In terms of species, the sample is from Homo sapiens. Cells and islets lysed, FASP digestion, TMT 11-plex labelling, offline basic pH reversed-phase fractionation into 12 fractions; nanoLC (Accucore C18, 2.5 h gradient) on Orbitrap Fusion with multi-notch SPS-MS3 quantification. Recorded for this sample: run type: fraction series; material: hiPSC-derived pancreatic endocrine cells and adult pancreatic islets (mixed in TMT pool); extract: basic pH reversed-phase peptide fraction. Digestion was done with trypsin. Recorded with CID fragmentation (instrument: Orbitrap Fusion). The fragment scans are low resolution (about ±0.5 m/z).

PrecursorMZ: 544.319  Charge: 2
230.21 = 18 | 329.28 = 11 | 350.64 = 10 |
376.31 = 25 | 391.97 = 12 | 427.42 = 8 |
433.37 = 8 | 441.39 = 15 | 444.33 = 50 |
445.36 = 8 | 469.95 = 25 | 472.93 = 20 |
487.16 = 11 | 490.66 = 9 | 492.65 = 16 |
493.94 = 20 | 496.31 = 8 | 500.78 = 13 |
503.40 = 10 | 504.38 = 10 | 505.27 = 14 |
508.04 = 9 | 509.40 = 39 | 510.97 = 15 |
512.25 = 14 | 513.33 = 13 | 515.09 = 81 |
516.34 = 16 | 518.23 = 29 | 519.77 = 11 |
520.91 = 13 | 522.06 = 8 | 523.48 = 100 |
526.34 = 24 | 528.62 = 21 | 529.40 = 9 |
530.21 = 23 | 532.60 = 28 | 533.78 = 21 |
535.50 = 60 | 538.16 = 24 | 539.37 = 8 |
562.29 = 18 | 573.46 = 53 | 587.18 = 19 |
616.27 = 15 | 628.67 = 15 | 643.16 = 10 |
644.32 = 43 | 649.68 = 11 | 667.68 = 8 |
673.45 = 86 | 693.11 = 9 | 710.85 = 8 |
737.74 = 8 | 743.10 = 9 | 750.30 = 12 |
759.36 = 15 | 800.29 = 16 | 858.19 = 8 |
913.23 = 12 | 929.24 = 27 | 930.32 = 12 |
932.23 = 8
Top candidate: [TMT6plex]-VADEVGLR
Match confidence: 99%
Other possibilities: none
PTMs: a TMT 6/10/11-plex tag on the N-terminus | Chemical formula: C44[13C]4H83N12[15N]O15 | Calculated mass: 1086.6236 Da | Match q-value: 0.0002 | Taxon: Homo sapiens | Order not shown by the fragments: A2-D3, V5-G6, L7-R8
Labelled peaks: 444.33 -> y4; 573.46 -> y5; 759.36 -> y7; 329.28 -> b1; 515.09 -> b3; 644.32 -> b4; 800.29 -> b6; 535.50 -> prec-H2O++; 445.36 -> y4 isotope